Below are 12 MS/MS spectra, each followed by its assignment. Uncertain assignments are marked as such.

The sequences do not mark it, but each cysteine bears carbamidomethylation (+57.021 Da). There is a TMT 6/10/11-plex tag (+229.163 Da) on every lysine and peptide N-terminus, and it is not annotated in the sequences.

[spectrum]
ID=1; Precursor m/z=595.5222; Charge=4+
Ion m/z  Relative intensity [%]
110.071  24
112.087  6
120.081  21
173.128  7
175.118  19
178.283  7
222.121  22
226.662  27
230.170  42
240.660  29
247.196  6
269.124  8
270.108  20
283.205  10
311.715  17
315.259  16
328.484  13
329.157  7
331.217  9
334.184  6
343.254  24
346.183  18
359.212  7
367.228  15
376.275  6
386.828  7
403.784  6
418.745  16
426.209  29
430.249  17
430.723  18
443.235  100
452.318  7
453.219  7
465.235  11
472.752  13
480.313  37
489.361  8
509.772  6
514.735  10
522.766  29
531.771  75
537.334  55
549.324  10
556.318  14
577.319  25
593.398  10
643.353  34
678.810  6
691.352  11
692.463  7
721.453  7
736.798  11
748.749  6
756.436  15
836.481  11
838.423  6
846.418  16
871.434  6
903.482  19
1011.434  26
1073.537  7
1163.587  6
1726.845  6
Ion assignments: nothing assigned
Best candidate: unidentified

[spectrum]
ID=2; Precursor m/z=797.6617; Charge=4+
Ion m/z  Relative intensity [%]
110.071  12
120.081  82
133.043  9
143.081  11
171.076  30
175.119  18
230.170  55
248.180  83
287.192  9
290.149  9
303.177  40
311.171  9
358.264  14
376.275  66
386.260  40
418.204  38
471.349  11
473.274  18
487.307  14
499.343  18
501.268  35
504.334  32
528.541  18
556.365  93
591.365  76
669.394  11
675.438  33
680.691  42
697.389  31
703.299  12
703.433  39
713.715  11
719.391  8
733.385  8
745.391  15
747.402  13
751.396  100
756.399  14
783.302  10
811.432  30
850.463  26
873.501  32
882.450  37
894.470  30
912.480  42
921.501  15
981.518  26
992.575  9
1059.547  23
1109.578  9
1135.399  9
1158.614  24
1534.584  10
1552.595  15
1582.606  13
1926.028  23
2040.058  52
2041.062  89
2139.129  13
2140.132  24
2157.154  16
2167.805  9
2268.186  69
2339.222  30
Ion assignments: nothing assigned
Best candidate: unassigned

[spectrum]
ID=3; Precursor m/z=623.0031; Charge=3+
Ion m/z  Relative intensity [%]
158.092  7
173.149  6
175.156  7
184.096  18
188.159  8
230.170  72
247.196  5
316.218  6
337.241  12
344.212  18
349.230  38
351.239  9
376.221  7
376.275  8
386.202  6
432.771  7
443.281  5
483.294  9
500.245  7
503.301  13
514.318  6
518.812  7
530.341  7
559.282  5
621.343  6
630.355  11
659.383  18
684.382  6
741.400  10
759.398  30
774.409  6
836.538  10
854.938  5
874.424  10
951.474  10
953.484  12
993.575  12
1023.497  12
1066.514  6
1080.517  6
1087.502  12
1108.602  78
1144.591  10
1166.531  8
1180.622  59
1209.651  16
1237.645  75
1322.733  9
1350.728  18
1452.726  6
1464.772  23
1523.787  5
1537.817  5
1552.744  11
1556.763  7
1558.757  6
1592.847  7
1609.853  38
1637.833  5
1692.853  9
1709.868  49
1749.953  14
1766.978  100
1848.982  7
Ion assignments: nothing assigned
Best candidate: no reliable match

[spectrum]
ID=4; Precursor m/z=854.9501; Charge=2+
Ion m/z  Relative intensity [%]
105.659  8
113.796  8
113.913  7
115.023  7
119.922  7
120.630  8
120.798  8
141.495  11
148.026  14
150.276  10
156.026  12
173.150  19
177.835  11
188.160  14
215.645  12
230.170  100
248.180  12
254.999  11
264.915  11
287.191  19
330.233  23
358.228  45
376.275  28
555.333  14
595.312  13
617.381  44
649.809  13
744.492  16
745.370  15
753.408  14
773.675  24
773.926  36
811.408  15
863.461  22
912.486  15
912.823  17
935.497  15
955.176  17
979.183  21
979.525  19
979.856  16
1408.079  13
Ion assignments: nothing assigned
Best candidate: no confident match

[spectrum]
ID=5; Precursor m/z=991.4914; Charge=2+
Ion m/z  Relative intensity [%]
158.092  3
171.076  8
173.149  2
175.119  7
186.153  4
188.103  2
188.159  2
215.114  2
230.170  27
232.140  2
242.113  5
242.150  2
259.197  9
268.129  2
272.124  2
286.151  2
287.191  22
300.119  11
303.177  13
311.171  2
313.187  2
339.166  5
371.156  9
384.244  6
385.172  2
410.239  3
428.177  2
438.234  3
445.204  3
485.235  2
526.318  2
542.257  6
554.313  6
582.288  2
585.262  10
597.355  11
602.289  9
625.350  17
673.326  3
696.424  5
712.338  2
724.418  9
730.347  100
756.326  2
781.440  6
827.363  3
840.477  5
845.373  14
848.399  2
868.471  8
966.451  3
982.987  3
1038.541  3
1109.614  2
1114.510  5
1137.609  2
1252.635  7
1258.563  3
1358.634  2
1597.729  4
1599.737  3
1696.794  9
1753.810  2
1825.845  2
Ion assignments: nothing assigned
Best candidate: no peptide assigned

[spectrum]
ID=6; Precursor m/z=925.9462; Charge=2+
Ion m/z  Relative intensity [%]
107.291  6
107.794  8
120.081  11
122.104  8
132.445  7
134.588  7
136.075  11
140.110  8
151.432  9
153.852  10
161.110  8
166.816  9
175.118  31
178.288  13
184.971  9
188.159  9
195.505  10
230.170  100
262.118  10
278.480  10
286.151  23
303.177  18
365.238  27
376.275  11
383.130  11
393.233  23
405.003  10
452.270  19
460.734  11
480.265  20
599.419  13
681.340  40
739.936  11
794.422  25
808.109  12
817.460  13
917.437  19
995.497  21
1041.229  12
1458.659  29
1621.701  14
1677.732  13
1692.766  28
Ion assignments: F immonium (120.08), Y immonium (136.08), y1 (175.12), whole tag (230.17), internal-NF (262.12), y2-NH3 (286.15), y2 (303.18), a1 (365.24), b1 (393.23), a2 (452.27), b2 (480.27), b4 (681.34), b5 (794.42), precursor-NH3²⁺ (917.44), b7 (995.50), y12 (1458.66)
Best candidate: YSSNLSNFNYEQR (prob. 0.90)
Elemental formula: C78[13C]4H120N21[15N]O27; Source protein: Apoptosis inhibitor 5 (Api5, Q3UYQ4)

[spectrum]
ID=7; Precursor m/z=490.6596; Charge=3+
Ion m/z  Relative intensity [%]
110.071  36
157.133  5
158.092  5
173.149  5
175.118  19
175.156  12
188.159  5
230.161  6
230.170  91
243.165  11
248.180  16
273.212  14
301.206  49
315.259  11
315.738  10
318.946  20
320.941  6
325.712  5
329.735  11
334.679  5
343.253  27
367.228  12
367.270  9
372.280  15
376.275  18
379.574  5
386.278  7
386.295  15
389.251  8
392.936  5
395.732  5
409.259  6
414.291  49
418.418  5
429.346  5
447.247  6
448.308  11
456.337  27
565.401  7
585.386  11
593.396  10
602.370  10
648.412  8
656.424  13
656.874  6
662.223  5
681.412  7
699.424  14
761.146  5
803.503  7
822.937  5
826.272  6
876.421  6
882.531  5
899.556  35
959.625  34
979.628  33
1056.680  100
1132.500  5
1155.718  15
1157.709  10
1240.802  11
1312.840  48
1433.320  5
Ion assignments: whole tag (230.17), a1 (273.21), b1 (301.21), y2²⁺ (367.27), y1 (376.28), a2 (386.30), b2 (414.29), y6²⁺ (585.39), internal-PPEK (681.41), y4 (959.63), y5 (1056.68)
Best candidate: ALPPEKK (prob. 0.80)

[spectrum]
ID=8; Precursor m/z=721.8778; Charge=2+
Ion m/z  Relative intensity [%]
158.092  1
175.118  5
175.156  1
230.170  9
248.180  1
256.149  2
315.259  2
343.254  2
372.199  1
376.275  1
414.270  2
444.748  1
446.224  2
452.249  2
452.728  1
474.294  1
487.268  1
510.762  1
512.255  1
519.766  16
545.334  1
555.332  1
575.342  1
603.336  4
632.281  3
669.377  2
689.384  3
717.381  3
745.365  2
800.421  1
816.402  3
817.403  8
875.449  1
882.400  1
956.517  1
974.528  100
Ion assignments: nothing assigned
Best candidate: no reliable match

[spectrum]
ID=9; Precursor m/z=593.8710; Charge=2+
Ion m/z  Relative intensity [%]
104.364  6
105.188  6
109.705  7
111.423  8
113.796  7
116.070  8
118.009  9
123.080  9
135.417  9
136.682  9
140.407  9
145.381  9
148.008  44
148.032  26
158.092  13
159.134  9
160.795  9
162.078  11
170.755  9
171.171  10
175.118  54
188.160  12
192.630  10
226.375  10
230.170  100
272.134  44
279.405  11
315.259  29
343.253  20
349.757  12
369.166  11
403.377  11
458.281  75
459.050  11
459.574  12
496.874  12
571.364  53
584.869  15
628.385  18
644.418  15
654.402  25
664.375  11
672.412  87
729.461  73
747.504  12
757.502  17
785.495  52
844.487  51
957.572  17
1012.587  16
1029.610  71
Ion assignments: y1-NH3 (158.09), y1 (175.12), whole tag (230.17), y2-NH3 (272.13), a1 (315.26), b1 (343.25), b2 (458.28), b3 (571.36), precursor-H2O²⁺ (584.87), a4 (644.42), b4-H2O (654.40), b4 (672.41), y6 (729.46), a5 (757.50), b5 (785.50), y7 (844.49)
Best candidate: IDLTLLNR (prob. 0.85)
Elemental formula: C50[13C]4H96N13[15N]O15; Source protein: Pre-mRNA-processing-splicing factor 8 (Prpf8, Q99PV0)

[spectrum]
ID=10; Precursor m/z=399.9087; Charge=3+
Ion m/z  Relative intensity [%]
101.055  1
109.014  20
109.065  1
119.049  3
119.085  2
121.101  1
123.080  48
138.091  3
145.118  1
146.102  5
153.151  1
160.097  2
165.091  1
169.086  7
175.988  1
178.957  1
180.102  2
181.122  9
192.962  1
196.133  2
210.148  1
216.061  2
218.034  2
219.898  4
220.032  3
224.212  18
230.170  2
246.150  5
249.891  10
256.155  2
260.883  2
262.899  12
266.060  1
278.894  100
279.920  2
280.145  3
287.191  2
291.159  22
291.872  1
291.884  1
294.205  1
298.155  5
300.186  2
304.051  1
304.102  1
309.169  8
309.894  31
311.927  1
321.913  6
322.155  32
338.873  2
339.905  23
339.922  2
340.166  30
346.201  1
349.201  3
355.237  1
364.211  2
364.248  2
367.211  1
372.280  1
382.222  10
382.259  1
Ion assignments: nothing assigned
Best candidate: no peptide assigned

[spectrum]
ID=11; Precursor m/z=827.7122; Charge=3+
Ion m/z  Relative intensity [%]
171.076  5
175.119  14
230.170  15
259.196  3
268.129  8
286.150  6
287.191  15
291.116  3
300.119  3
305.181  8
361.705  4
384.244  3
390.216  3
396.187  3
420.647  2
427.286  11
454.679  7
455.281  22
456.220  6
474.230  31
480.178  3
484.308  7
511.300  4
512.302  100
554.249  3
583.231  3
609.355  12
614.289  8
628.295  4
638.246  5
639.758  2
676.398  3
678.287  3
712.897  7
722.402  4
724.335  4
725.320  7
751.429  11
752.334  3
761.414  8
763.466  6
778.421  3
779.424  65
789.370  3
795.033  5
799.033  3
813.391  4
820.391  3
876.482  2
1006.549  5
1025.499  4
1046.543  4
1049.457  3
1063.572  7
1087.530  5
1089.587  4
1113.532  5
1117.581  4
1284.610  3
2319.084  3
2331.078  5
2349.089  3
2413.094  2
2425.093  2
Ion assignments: nothing assigned
Best candidate: no confident match

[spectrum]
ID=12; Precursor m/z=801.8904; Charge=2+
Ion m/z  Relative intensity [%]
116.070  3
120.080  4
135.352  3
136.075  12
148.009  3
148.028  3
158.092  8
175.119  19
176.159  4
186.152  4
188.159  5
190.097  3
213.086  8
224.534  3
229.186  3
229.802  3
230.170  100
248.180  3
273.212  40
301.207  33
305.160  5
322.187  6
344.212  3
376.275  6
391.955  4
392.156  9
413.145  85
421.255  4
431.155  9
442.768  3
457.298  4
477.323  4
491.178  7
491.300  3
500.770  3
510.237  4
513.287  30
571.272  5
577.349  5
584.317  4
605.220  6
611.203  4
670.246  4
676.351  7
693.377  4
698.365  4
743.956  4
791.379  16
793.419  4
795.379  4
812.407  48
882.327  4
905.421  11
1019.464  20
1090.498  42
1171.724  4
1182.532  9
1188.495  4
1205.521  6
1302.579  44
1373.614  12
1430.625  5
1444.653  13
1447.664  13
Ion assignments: nothing assigned
Best candidate: not identified

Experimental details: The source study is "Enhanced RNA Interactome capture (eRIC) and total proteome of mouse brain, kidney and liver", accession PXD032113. Origin (species): Mus musculus. The protease here was trypsin. Mass spectrometer used: Orbitrap Fusion Lumos.